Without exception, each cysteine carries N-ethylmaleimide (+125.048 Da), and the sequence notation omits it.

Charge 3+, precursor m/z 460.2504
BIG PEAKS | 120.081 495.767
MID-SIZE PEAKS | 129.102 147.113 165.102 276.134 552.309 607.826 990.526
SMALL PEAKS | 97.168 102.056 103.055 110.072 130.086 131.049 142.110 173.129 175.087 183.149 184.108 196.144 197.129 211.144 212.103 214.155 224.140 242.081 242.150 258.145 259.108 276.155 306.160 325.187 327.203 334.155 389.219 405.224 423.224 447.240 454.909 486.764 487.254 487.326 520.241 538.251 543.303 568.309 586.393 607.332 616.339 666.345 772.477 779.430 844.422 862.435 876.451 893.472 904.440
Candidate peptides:
* FQLPNLKDFEK (confidence 0.99)
Modified residues: none; Formula: C65H99N15O18; Calculated monoisotopic mass: 1377.7293 Da; Intensity explained: 73%; Bond coverage: 10 of 10; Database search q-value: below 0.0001; Order not shown by the fragments: none
Fragment ions: 147.113 = y1+ | 276.155 = y2+ | 423.224 = y3+ | 538.251 = y4+ | 666.345 = y5+ | 779.430 = y6+ | 893.472 = y7+ | 447.240 = y7++ | 990.526 = y8+ | 495.767 = y8++ | 616.339 = y10++ | 276.134 = b2+ | 389.219 = b3+ | 129.102 = y1-H2O+ | 130.086 = y1-NH3+ | 258.145 = y2-H2O+ | 520.241 = y4-H2O+ | 876.451 = y7-NH3+ | 486.764 = y8-H2O++ | 487.254 = y8-NH3++ | 607.332 = y10-H2O++ | 259.108 = b2-NH3+ | 183.149 = int. LP-CO | 184.108 = int. PN-CO | 211.144 = int. LP | 212.103 = int. PN | 214.155 = int. QL-CO | 242.150 = int. QL | 325.187 = int. LPN | 568.309 = int. PNLKD | 102.056 = E immonium | 120.081 = F immonium

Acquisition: The sample analysed here came from Drosophila melanogaster. Recorded for this sample: strain: S2R+; material: cells; genotype: control knockdown (lacZ dsRNA). Protease for the digest: trypsin. Fragmentation: HCD; instrument: Q Exactive Plus.